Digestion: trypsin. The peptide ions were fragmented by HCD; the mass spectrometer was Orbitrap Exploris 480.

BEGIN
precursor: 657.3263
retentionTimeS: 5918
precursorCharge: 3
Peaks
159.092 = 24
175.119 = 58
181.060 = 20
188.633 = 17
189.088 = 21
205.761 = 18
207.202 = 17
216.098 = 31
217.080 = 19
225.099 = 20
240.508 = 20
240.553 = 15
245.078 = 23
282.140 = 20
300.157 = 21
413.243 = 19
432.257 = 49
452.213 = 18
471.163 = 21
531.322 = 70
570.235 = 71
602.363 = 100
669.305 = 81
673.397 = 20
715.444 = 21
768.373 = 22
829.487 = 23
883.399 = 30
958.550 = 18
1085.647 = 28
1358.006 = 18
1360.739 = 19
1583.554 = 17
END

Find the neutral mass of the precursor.
1968.957 Da, found by subtracting 1.00728 from the m/z and multiplying the difference by 3.

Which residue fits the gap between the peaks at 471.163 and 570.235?
The interval measures 99.072 and matches valine (V), residue mass 99.068.

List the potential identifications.
HSMDVVVDEENLAVSIGR, 0.99

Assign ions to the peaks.
y1 175.119
internal DE-CO 217.080
b2 225.099
internal DE 245.078
internal DVVV 413.243
y4 432.257
b4 471.163
y5 531.322
b5 570.235
y6 602.363
b6 669.305
y7 715.444
b7 768.373
y8 829.487
b8 883.399

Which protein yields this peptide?
Transcription termination/antitermination protein NusA (nusA, Q1LLR5), residues 305 to 322.

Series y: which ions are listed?
y1, y4, y5, y6, y7 and y8.